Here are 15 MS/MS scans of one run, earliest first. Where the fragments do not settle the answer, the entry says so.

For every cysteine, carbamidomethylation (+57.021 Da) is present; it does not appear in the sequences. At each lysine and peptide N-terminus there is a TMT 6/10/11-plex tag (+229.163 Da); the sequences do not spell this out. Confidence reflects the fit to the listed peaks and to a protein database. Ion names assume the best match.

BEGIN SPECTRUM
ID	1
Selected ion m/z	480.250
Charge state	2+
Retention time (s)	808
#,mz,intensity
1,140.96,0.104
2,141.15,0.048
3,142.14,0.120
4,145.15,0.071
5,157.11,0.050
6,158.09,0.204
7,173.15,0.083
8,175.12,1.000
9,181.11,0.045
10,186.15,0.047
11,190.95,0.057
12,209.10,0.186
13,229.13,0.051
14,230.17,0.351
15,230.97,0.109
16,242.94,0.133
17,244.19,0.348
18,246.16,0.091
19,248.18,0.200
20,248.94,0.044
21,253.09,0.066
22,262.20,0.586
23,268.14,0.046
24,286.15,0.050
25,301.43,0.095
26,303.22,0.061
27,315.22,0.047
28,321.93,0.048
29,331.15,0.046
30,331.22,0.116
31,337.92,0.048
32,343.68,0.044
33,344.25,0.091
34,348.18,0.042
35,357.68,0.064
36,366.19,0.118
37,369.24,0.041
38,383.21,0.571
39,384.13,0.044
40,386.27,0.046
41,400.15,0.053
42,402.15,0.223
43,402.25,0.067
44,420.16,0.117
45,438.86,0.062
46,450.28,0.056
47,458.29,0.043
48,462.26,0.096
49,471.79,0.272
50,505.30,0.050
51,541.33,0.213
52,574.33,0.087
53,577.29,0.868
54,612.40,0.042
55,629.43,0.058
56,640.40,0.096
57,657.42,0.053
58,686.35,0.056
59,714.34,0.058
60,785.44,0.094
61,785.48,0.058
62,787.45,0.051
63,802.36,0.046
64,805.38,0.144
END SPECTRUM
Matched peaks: no assignments
Possible identities: unknown

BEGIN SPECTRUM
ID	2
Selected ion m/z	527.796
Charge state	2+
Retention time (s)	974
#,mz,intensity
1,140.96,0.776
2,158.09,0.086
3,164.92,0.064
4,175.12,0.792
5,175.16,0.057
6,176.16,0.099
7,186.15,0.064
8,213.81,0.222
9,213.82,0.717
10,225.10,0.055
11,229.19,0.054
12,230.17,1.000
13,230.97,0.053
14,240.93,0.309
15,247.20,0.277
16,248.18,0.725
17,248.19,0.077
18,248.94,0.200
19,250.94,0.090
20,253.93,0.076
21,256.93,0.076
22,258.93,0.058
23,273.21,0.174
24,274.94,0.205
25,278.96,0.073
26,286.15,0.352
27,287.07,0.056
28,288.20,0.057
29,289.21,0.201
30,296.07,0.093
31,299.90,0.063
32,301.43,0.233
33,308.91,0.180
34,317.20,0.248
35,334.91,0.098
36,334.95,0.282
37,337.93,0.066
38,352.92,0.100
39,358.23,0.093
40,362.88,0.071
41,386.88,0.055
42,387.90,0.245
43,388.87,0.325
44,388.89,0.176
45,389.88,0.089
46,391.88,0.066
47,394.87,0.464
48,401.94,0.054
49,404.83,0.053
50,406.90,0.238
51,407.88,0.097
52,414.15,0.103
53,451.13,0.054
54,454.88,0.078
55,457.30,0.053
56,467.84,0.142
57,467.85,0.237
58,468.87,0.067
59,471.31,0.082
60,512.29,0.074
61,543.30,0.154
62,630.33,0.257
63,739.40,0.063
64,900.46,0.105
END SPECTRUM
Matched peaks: 230.17 (tag ion), 175.12 (y1), 630.33 (b4), 317.20 (b1), 289.21 (a1), 543.30 (b3), 158.09 (y1-NH3), 512.29 (y4), 288.20 (y2)
Possible identities:
#1 SPESHLR | 55%

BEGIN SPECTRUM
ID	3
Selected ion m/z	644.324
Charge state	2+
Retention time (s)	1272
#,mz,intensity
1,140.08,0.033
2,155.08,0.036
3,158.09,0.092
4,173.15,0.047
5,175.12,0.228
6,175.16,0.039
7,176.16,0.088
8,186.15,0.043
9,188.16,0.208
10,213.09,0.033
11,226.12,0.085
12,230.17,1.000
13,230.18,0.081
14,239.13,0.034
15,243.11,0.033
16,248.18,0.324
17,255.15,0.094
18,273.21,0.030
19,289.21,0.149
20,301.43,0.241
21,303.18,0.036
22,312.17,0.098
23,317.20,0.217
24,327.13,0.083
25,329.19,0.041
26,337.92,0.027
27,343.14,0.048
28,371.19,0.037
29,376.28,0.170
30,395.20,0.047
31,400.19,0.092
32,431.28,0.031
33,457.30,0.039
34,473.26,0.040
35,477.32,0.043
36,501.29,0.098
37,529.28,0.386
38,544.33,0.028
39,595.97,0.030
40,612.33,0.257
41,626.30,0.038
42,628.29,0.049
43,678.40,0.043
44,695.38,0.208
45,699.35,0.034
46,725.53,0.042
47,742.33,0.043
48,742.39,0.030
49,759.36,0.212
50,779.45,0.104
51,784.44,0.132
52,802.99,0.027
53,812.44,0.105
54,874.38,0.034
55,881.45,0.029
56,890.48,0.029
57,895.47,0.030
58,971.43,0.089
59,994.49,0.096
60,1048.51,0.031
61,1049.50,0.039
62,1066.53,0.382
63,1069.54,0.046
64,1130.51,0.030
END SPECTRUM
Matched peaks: 230.17 (tag ion), 529.28 (b3), 175.12 (y1), 317.20 (b1), 759.36 (y6), 289.21 (a1), 501.29 (a3), 158.09 (y1-NH3), 400.19 (y3-NH3), 971.43 (y8), 327.13 (PDN internal), 628.29 (y5-NH3), 343.14 (NPM internal), 742.33 (y6-NH3), 626.30 (b4-NH3), 303.18 (y2), 874.38 (y7)
Possible identities:
#1 SPDNPMNQR | 65%

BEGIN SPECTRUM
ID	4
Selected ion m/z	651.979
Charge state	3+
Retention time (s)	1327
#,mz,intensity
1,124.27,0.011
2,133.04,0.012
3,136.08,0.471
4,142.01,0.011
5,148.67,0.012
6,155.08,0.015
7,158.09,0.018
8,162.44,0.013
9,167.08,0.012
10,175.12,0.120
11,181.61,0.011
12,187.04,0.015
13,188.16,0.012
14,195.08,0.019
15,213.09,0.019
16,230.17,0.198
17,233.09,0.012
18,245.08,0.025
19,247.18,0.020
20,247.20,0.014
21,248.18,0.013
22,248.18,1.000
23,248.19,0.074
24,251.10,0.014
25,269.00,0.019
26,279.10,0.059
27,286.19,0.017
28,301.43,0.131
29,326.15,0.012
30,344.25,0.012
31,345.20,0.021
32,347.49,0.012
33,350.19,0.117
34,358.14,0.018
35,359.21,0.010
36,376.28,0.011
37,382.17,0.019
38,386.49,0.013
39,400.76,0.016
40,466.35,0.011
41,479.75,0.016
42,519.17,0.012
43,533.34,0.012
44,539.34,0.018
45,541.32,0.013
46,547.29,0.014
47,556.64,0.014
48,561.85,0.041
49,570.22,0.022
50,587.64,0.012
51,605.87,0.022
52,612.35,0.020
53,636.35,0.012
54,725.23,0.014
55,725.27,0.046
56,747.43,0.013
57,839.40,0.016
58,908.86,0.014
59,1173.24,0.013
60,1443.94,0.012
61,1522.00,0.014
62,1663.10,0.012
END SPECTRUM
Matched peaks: no assignments
Possible identities: unassigned

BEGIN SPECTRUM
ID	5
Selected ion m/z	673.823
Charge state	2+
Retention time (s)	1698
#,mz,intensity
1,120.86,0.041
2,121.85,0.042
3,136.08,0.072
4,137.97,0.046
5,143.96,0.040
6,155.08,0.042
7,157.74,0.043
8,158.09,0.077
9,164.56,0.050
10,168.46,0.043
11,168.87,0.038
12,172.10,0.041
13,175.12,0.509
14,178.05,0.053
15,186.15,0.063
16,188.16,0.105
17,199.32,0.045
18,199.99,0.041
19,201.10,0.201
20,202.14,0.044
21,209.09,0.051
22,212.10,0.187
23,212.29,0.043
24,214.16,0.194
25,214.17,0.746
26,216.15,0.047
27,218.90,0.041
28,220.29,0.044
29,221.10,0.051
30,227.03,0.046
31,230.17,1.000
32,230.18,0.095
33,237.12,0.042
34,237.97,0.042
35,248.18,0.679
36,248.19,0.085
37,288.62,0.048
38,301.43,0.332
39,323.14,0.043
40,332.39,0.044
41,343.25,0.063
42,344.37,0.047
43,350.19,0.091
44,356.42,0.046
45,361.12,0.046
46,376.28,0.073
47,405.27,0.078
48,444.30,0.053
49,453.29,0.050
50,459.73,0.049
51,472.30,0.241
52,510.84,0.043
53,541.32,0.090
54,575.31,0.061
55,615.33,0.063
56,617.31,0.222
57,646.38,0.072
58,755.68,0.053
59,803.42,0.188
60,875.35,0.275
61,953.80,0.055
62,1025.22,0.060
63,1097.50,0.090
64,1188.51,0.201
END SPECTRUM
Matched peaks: no assignments
Possible identities: unassigned

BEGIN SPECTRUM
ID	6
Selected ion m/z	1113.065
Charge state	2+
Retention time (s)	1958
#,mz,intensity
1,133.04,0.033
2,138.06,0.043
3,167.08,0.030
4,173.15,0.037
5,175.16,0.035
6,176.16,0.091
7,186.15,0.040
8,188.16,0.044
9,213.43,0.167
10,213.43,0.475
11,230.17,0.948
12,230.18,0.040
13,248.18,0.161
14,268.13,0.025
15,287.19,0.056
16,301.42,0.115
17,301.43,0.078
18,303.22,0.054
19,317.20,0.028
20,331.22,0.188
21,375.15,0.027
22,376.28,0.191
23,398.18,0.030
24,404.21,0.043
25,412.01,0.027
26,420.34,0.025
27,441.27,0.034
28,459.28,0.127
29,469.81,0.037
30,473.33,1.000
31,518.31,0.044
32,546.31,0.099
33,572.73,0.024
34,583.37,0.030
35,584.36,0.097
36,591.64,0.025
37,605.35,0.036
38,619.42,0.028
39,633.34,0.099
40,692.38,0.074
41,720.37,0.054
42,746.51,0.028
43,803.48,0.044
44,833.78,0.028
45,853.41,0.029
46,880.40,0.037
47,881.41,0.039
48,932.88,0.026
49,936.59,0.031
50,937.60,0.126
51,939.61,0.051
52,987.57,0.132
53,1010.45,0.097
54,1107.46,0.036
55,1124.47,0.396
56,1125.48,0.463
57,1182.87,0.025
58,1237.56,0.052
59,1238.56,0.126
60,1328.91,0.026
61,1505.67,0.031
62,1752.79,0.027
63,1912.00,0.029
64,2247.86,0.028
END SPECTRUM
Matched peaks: no assignments
Possible identities: no confident match

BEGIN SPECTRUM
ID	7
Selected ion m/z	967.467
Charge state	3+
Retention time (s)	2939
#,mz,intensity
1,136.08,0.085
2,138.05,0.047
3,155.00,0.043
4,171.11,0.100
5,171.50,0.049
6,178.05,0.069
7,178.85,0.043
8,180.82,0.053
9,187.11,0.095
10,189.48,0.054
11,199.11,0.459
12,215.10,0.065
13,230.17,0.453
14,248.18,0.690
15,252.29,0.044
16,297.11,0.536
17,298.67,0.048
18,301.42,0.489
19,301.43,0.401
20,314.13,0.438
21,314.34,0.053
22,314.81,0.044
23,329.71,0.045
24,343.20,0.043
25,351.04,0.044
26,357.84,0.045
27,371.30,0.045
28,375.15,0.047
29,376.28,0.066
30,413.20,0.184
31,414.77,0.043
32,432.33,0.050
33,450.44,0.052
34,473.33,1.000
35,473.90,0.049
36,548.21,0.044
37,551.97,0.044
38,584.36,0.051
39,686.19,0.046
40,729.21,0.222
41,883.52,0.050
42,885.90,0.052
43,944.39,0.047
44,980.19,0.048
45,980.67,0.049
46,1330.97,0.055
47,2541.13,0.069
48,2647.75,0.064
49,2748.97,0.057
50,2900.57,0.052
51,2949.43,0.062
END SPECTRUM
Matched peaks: no assignments
Possible identities: no reliable match

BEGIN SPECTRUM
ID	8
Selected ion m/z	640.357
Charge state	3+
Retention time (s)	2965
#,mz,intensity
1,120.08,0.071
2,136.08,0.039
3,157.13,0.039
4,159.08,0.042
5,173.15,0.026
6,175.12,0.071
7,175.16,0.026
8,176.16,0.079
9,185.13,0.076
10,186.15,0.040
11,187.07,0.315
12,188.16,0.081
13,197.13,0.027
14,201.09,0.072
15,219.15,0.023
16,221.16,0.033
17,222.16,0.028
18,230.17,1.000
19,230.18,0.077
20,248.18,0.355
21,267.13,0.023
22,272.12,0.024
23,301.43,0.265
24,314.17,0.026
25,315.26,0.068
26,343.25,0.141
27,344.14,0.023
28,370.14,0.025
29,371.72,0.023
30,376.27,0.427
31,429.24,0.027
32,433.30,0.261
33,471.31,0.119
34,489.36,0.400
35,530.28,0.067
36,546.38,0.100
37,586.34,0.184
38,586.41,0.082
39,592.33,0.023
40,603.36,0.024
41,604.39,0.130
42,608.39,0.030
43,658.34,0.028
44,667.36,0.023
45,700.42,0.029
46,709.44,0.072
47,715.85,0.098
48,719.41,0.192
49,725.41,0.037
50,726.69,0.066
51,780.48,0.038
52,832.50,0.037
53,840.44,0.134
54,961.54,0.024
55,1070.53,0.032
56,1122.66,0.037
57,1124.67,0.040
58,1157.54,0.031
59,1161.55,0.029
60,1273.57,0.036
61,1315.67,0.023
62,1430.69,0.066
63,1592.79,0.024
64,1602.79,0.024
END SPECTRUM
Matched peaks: 230.17 (tag ion), 376.27 (y1), 489.36 (y2), 719.41 (y4), 586.34 (b3), 343.25 (b1), 840.44 (b5-NH3), 604.39 (y3), 471.31 (b2), 715.85 (b10^2+), 315.26 (a1), 1430.69 (b10), 725.41 (b4-NH3), 832.50 (y5), 1070.53 (b7-NH3), 658.34 (b9^2+), 429.24 (b5^2+), 961.54 (y6), 667.36 (y9^2+), 1315.67 (b9), 344.14 (IDD internal), 371.72 (b4^2+)
Possible identities:
#1 LQDRDTEIDDLK | 99%
Matched intensity: 53%; Backbone bonds with an ion: 11 of 11

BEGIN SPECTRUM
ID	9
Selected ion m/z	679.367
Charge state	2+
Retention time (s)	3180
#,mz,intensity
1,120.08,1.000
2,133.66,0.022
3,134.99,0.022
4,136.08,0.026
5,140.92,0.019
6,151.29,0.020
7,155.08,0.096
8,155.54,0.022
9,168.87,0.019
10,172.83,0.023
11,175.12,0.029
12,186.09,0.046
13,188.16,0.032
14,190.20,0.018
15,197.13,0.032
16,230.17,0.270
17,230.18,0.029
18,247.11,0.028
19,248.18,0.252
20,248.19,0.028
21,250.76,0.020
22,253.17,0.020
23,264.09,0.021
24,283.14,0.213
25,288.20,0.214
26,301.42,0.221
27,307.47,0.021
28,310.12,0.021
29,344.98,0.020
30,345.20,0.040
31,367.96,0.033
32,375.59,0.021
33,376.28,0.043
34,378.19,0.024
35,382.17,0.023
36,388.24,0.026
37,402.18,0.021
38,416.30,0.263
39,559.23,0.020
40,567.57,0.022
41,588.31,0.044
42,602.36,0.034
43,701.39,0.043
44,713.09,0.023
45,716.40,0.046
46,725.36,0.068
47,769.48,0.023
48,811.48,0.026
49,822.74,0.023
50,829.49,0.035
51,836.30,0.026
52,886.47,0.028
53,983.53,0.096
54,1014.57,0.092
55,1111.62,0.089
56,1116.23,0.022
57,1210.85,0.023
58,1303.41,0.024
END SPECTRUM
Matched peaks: no assignments
Possible identities: none found

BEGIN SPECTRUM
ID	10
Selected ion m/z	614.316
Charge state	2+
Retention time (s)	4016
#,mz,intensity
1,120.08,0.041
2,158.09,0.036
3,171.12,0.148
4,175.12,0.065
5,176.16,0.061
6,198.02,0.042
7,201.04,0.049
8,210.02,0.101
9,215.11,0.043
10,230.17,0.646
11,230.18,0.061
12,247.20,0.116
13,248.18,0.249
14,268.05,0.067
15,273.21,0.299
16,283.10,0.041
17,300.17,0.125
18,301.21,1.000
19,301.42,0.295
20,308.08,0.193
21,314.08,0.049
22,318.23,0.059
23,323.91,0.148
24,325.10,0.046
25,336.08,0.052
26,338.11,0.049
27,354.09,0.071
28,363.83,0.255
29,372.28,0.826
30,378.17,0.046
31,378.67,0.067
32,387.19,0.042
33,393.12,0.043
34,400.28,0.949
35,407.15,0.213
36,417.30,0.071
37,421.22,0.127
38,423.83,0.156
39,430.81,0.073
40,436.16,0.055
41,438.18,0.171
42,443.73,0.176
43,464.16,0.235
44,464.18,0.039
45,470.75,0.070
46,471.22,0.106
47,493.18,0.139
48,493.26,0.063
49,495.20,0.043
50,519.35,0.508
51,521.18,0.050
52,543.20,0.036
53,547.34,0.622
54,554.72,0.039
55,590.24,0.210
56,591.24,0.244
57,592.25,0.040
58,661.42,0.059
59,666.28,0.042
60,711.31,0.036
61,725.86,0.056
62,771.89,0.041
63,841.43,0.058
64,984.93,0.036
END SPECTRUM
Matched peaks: no assignments
Possible identities: unassigned

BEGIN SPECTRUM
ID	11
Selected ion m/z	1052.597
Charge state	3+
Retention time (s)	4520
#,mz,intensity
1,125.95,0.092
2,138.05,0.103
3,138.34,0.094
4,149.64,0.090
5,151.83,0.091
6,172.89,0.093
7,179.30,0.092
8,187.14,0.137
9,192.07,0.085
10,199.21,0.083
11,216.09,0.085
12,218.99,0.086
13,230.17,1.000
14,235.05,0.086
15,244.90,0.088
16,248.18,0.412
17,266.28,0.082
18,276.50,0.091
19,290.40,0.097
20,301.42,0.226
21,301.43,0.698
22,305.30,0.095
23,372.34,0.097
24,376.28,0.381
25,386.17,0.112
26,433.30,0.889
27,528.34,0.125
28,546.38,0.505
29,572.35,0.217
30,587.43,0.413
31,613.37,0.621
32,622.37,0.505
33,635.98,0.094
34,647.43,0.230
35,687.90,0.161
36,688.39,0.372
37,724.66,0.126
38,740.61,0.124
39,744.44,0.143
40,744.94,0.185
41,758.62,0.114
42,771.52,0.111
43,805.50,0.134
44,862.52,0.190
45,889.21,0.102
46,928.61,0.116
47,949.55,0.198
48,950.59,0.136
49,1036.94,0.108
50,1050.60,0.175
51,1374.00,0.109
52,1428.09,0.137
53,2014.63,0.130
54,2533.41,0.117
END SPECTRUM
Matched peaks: no assignments
Possible identities: no reliable match

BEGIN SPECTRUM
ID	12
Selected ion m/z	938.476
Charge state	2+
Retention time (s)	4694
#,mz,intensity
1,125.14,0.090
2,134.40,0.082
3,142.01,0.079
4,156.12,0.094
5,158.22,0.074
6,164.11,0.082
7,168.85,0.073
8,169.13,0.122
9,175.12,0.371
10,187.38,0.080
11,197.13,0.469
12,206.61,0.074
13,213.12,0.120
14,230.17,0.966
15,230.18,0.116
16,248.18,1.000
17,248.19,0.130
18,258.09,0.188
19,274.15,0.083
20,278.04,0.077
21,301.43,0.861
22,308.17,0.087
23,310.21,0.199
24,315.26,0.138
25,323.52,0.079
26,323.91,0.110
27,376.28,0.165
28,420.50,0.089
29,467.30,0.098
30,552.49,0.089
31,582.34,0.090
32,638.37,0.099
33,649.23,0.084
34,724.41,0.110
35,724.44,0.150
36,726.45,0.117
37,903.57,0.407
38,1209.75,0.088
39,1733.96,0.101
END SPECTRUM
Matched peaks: no assignments
Possible identities: no peptide assigned

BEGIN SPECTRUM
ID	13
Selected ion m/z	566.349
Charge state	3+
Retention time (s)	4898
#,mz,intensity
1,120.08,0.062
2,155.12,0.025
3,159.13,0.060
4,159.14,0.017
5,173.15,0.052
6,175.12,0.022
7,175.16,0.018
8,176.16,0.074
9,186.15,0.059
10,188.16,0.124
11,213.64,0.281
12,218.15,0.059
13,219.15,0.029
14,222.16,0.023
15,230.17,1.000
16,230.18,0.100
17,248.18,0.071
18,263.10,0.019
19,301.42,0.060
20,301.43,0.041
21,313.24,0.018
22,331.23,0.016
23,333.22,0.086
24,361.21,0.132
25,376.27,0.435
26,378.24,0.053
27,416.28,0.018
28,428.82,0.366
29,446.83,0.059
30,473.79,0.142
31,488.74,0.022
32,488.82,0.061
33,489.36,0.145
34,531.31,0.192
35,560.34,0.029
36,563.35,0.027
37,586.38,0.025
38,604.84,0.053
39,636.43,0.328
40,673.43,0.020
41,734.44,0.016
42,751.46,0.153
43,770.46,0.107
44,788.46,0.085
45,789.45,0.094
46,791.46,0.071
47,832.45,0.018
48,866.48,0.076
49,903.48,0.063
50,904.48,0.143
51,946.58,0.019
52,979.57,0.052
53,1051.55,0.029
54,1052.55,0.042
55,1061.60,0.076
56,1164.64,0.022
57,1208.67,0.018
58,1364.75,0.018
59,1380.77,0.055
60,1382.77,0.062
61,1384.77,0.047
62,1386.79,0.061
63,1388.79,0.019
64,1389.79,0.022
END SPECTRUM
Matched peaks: 230.17 (tag ion), 376.27 (y1), 636.43 (y3), 531.31 (b5^2+), 751.46 (y4), 489.36 (y2), 473.79 (b4^2+), 361.21 (b1), 333.22 (a1), 866.48 (y5), 1061.60 (b5), 120.08 (imm. F), 604.84 (b6^2+), 979.57 (y6), 560.34 (prec-H2O^3+), 586.38 (KLD internal), 946.58 (b4), 416.28 (b3^2+), 1208.67 (b6)
Possible identities:
#1 MKLDDFIK | 99%
Matched intensity: 52%; Backbone bonds with an ion: 7 of 7

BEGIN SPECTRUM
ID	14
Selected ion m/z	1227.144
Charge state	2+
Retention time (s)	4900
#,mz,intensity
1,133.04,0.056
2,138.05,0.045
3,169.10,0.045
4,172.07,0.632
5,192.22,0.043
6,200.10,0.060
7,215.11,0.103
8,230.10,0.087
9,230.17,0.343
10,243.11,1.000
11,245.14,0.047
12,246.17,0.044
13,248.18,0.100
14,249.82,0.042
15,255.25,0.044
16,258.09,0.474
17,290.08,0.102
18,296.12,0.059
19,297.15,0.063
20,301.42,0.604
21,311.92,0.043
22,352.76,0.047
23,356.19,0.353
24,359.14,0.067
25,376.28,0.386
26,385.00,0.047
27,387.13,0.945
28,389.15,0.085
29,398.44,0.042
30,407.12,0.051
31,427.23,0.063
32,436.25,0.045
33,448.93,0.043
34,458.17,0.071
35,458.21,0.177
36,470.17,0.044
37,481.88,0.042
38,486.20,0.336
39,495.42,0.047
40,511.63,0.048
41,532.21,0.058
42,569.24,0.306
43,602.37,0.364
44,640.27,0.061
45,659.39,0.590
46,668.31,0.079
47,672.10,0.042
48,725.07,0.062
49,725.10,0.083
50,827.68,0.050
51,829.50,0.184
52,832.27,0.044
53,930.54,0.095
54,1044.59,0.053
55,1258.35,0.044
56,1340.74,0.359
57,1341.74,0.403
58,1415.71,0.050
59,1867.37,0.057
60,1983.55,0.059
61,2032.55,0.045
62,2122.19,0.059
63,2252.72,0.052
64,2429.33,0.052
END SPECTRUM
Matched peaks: no assignments
Possible identities: no peptide assigned

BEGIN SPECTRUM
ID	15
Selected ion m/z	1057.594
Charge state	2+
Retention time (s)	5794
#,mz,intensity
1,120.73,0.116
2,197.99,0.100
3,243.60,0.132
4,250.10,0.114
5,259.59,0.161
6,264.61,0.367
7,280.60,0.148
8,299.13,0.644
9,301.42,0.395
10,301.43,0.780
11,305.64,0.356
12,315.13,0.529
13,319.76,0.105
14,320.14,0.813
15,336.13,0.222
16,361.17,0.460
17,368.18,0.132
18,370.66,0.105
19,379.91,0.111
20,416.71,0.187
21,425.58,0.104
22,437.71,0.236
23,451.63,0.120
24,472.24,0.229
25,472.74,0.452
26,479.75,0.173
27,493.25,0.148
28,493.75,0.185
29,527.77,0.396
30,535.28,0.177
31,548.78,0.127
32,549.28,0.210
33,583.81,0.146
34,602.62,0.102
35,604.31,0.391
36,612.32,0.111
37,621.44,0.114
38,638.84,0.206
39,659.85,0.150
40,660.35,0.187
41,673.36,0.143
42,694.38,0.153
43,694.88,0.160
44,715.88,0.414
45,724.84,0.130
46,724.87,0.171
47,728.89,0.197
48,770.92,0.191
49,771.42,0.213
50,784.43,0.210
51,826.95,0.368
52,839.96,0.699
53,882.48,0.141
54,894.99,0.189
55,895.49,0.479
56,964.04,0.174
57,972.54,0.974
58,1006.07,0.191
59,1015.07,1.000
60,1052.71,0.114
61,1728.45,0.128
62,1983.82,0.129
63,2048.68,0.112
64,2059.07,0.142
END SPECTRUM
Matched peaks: no assignments
Possible identities: unidentified

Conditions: Taxonomy: Mus musculus. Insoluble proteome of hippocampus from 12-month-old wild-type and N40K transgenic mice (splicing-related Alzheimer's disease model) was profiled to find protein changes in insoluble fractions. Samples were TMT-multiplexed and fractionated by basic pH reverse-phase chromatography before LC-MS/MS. Digestion enzyme: trypsin. For these measurements the instrument was Q Exactive HF and fragmentation was done by HCD.